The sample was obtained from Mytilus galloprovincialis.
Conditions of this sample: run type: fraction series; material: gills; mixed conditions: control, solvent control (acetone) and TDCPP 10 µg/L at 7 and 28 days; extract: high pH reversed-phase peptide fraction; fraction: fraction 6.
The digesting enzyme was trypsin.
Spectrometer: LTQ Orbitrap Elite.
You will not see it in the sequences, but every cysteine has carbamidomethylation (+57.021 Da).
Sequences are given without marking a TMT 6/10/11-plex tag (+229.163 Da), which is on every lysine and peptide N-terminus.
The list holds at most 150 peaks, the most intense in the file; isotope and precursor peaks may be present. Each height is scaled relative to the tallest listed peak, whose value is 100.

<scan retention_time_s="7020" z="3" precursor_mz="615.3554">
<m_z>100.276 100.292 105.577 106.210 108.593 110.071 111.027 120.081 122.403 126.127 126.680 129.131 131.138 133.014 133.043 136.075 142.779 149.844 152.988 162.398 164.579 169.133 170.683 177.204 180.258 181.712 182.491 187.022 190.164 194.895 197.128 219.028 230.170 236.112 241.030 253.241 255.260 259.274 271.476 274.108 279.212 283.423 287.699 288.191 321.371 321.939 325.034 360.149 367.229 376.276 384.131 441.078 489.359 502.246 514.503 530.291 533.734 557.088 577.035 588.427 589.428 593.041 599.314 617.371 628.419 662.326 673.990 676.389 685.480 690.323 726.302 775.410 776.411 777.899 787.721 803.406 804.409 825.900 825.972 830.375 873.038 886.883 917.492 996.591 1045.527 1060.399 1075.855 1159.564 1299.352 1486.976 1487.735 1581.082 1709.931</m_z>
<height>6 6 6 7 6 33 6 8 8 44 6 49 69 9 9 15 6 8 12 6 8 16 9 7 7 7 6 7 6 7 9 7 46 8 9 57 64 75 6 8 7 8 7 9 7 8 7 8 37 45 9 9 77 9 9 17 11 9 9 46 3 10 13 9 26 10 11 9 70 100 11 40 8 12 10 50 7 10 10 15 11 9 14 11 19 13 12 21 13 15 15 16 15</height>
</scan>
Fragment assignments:
376.276  y1 +K
489.359  y2 +L
588.427  y3 +V
685.480  y4 +P
367.229  b1 +H
530.291  b2 +Y
690.323  b3 +C
803.406  b4 +I
1045.527  b6 +IE
662.326  a3
775.410  a4
110.071  imm H
133.043  imm C(cam)
136.075  imm Y
230.170  tag ion
126.127  reporter
129.131  reporter
131.138  reporter
589.428  y3+i
776.411  a4+i
804.409  b4+i
Plausible peptides:
* HYCIIENPVLK, firm
Chemical formula: C79[13C]8H140N18[15N]2O21S | Monoisotopic mass: 1843.0432 Da | Precursor error: +0.6 ppm | Matched intensity: 48% | Backbone bonds with an ion: 9 of 10 | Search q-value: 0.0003 | Protein match: Major vault protein (MGAL_10B062589, A0A8B6C847) | Observed mass: 1843.044 Da | Stretches of unproven order: I5-E6